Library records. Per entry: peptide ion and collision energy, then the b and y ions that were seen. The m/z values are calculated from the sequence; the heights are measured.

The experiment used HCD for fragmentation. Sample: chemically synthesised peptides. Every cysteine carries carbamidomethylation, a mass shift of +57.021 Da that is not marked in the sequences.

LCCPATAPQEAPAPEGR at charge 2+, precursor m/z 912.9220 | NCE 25
[1051.517, 100](y10+)  [776.365, 62](y15++)
[626.326, 45](y6+)  [1391.691, 43](y14+)
[434.153, 36](b3+)  [774.327, 36](b7+)
[696.349, 27](y14++)  [1122.554, 27](y11+)
[458.236, 25](y4+)  [274.122, 20](b2+)
[697.363, 17](y7+)  [1223.601, 14](y12+)
[1199.518, 10](b11+)  [602.242, 9](b5+)
[703.290, 9](b6+)  [1551.722, 7](y15+)
[232.140, 6](y2+)  [826.405, 5](y8+)
[1367.608, 5](b13+)  [856.380, 4](y16++)
[1128.481, 4](b10+)  [1294.639, 3](y13+)
[526.262, 2](y10++)  [529.273, 2](y5+)
[954.464, 2](y9+)  [175.119, 1](y1+)
[999.439, 1](b9+)

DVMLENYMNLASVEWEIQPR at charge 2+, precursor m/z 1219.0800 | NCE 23
[957.479, 100](y7+)  [272.172, 98](y2+)
[400.230, 96](y3+)  [1143.579, 67](y9+)
[1214.616, 55](y10+)  [1223.543, 51](b10+)
[828.436, 50](y6+)  [642.357, 38](y5+)
[1294.581, 35](b11+)  [865.376, 28](b7+)
[513.314, 24](y4+)  [1056.547, 24](y8+)
[1441.743, 21](y12+)  [1327.700, 14](y11+)
[996.417, 13](b8+)  [346.143, 12](b3+)
[588.270, 11](b5+)  [1572.784, 11](y13+)
[459.227, 10](b4+)  [702.313, 9](b6+)
[1046.512, 4](y17++)  [1110.459, 4](b9+)
[1112.032, 4](y18++)  [175.119, 3](y1+)
[1480.681, 3](b13+)

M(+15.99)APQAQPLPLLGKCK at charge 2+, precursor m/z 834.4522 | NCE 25
[725.416, 100](y13++)  [1025.618, 41](y9+)
[815.481, 17](y7+)  [643.287, 12](b6+)
[515.228, 9](b5+)  [1224.713, 9](y11+)
[492.260, 8](y4+)  [1449.825, 8](y13+)
[219.080, 6](b2+)  [853.424, 5](b8+)
[1153.676, 5](y10+)  [307.143, 4](y2+)
[444.191, 4](b4+)  [605.344, 4](y5+)
[1176.645, 3](b11+)  [612.860, 2](y11++)
[760.935, 2](y14++)  [1063.560, 2](b10+)
[1352.772, 2](y12+)  [147.113, 1](y1+)
[435.238, 1](y3+)

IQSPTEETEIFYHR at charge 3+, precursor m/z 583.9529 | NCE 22
[754.854, 100](y12++)  [242.150, 27](b2+)
[711.338, 22](y11++)  [818.884, 9](y13++)
[329.182, 6](b3+)  [622.310, 5](y4+)
[475.241, 3](y3+)  [735.394, 3](y5+)
[662.812, 2](y10++)  [175.119, 1](y1+)
[312.178, 1](y2+)  [368.200, 1](y5++)
[483.246, 1](y7++)  [864.436, 1](y6+)

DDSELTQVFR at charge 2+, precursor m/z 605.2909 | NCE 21
[650.362, 100](y5+)  [763.446, 63](y6+)
[322.187, 34](y2+)  [549.314, 33](y4+)
[560.220, 33](b5+)  [447.136, 32](b4+)
[421.256, 24](y3+)  [490.264, 21](y8++)
[231.061, 19](b2+)  [892.489, 18](y7+)
[979.521, 16](y8+)  [318.093, 14](b3+)
[888.395, 14](b8+)  [175.119, 13](y1+)
[661.268, 12](b6+)  [789.326, 6](b7+)
[1035.463, 5](b9+)